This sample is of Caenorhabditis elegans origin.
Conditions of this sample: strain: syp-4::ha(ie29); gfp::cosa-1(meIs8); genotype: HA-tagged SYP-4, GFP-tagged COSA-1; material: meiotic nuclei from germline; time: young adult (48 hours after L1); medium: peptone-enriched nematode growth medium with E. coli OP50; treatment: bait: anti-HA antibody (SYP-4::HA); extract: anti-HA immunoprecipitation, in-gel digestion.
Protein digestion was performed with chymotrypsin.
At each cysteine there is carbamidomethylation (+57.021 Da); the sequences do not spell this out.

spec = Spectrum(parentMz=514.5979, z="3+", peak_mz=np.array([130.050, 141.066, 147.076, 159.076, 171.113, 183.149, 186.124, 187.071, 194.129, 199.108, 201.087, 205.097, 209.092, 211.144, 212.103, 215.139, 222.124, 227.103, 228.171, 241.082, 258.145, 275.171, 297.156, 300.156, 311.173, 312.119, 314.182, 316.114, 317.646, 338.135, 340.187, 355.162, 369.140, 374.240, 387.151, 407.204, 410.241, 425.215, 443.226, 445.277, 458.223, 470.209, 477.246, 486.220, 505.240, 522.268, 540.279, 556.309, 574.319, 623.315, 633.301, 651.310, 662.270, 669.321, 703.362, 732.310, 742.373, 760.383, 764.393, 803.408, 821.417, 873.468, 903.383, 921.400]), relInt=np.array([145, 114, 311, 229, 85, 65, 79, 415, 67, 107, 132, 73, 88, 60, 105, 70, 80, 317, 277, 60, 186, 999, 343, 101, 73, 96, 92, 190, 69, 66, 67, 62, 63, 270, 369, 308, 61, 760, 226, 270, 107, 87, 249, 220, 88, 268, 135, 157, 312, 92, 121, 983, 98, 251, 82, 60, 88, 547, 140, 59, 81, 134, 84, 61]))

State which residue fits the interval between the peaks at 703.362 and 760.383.
A difference of 57.021 is observed; it matches glycine (G), residue mass 57.021.

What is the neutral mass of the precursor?
1540.772 Da, found by subtracting 1.00728 from the m/z and multiplying the difference by 3.

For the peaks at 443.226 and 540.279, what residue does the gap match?
Difference 97.053, in line with proline (P) (residue mass 97.053).

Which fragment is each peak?
130.050: y1-NH3, 147.076: y1, 159.076: a2, 171.113: internal IG, 186.124: internal GK, 187.071: b2, 199.108: internal PE-CO, 201.087: internal EA, 209.092: internal PE-H2O, 227.103: internal PE, 228.171: internal VK, 258.145: y2-NH3, 275.171: y2, 297.156: b3-H2O, 300.156: internal EIG, 314.182: internal GKQ, 316.114: internal GEE, 340.187: internal PEI, 355.162: internal QPE, 374.240: y3, 387.151: internal GEEA, 425.215: b4-H2O, 443.226: b4, 445.277: y4, 522.268: b5-H2O, 540.279: b5, 556.309: y5-H2O, 574.319: y5, 651.310: b6-H2O, 669.321: b6, 703.362: y6, 742.373: y7-H2O, 760.383: y7, 764.393: b7-H2O, 821.417: b8-H2O, 873.468: y8

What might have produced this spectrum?
EGKQPEIGEEAVKQ [confident, 99%]

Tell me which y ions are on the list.
y1, y2, y3, y4, y5, y6, y7 and y8.

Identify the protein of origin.
Elongation factor Tu, mitochondrial (tufm-1, G5ECM6), residues 220 to 233 (other genes whose proteins hold it: 1).